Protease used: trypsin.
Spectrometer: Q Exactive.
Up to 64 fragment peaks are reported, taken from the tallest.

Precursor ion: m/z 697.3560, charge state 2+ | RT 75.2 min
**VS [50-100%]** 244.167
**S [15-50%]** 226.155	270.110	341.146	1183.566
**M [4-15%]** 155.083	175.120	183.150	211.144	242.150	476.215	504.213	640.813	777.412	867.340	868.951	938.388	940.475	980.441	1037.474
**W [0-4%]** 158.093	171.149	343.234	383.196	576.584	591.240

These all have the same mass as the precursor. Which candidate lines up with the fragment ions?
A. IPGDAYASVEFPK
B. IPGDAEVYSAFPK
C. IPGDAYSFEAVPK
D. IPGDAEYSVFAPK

C.

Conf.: confident, 99%
Identified fragments: 155.083 -> int(PG); 183.150 -> a2; 211.144 -> b2; 226.155 -> y2-H2O; 244.167 -> y2; 270.110 -> int(PGD); 341.146 -> int(PGDA); 343.234 -> y3; 383.196 -> b4; 504.213 -> int(PGDAY); 591.240 -> int(PGDAYS); 640.813 -> y12^2; 777.412 -> y7; 940.475 -> y8; 980.441 -> b9; 1183.566 -> y11